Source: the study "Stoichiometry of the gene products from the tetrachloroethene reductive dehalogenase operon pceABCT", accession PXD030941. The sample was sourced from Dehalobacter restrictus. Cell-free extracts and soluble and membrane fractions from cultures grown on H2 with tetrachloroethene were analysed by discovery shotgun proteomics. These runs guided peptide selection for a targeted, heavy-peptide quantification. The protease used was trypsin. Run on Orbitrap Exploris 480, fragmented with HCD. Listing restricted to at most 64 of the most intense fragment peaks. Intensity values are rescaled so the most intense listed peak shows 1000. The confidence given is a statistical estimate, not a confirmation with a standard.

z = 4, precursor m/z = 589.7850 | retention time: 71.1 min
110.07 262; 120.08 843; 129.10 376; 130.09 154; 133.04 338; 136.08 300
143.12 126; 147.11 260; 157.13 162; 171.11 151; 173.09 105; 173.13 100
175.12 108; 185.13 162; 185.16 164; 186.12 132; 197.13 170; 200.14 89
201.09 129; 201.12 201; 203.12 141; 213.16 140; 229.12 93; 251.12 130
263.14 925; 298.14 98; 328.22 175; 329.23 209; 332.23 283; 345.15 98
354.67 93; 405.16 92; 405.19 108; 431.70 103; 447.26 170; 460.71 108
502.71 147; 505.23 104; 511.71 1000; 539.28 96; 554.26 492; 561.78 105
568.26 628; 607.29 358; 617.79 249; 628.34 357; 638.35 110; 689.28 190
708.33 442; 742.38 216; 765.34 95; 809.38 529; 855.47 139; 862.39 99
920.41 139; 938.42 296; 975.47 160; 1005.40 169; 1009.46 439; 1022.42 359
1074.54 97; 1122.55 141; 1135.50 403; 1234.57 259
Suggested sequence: C[+57.0215]PFFHFADIVLAETTC[+57.0215]DGKK
Conf.: near certain, 99%
Runners-up: none
Elemental formula: C106H158N26O31S2
Calculated mass: 2355.1028 Da
Share of listed intensity explained: 68%
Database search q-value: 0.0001
Protein: 2-hydroxyacyl-CoA dehydratase (GQ588_12615, A0A857DJ96)
Protein positions: 88-107
Observed mass: 2355.111 Da
Peak annotations:
mz,ion
110.07,imm H
120.08,imm F
129.10,y1-H2O
130.09,y1-NH3
133.04,a1
147.11,y1
157.13,int LA-CO
173.09,int AE-CO
185.13,int LA
185.16,int IV-CO
186.12,int GK
201.09,int AE
201.12,int DI-CO
213.16,int IV
229.12,int DI
332.23,y3
345.15,b5^2
354.67,y6^2
405.16,b3
405.19,y7^2
447.26,y4
460.71,y8-H2O^2
502.71,b8-H2O^2
505.23,y9^2
511.71,b8^2
561.78,y10^2
568.26,b9^2
607.29,y5
617.79,b10^2
689.28,b5
708.33,y6
809.38,y7
920.41,y8-H2O
938.42,y8
1009.46,y9
1022.42,b8
1122.55,y10
1135.50,b9
1234.57,b10